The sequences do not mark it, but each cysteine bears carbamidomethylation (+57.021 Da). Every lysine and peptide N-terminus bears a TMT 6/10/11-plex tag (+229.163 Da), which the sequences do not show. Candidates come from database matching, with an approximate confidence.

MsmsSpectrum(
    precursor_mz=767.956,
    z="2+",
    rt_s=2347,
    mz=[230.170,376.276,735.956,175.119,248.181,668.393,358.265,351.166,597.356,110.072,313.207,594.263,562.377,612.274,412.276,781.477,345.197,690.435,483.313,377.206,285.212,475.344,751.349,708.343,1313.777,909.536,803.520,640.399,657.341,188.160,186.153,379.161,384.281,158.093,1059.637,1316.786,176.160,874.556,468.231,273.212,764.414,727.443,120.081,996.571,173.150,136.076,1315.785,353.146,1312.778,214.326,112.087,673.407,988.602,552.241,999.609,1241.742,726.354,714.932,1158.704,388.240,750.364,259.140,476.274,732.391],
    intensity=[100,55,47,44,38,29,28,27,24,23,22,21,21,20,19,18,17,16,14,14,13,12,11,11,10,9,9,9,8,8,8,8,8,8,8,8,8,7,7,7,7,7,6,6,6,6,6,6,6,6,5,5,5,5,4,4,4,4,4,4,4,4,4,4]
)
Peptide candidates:
1. M[+15.9949]VANAIQSVK (prob. 0.99)
Modifications: oxidation on M1 | Calculated mass: 1533.8954 Da | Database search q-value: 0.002 | Protein: T-complex protein 1 subunit alpha (PF3D7_1132200, Q8II43) | Location: 169-178 | Species: Plasmodium falciparum | Residues the ladder does not order: none
Explained peaks: {"230.17": "tag ion", "376.28": "y1", "735.96": "precursor-CH4SO 2+", "668.39": "b5-CH4SO", "358.27": "y1-H2O", "597.36": "b4-CH4SO", "562.38": "y3", "412.28": "b2-CH4SO", "781.48": "b6-CH4SO", "690.44": "y4", "483.31": "b3-CH4SO", "377.21": "b1", "475.34": "y2", "909.54": "b7-CH4SO", "803.52": "y5", "1059.64": "y8", "874.56": "y6", "996.57": "b8-CH4SO", "673.41": "y4-NH3", "988.60": "y7", "1158.70": "y9", "476.27": "b2", "732.39": "b5"}

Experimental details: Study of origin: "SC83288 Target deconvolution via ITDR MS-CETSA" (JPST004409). Species of origin: Plasmodium falciparum. Target deconvolution of the antimalarial compound SC83288 in live Plasmodium falciparum using isothermal dose-response mass spectrometry cellular thermal shift assay (ITDR-MS-CETSA). Cells were treated with a 10-point drug concentration range plus DMSO, heated at one of four temperatures (37, 50, 55, 60 °C), and the dose series was multiplexed by TMT labelling and split into 20 high-pH fractions per temperature. Experimental condition: run type: fraction series; material: live cells; treatment: SC83288 dose series and vehicle (DMSO); thermal challenge temperature: 37 °C; TMT channels: 10-point SC83288 concentration range and DMSO; fraction: 8. The proteins had been digested by trypsin. The measurements used Q Exactive as the mass spectrometer and HCD for fragmentation.